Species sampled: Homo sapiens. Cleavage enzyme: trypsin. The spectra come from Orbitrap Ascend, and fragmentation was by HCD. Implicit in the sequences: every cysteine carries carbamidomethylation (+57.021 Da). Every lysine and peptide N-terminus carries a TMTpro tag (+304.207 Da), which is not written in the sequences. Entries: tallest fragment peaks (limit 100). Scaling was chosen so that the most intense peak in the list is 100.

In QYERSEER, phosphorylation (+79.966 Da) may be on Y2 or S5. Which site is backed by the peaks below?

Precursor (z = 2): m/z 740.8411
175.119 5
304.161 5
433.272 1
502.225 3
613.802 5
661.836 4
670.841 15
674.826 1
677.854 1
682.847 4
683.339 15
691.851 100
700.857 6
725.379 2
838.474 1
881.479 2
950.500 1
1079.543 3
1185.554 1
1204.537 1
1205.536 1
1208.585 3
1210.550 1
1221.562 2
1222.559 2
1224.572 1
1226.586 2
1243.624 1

The site turns out to be S5: QYERS(+79.97)EER. The observation of b3 at 725.379 and b4 at 881.479 is consistent with S5 and inconsistent with Y2.

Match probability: 0.99
What each peak is: precursor-H3PO4++ (691.851); y1 (175.119); y2 (304.161); b6-H3PO4 (1079.543); y4-H3PO4 (502.225); b7-H3PO4 (1208.585); b3 (725.379); b4 (881.479); b1 (433.272); b5-H3PO4 (950.500)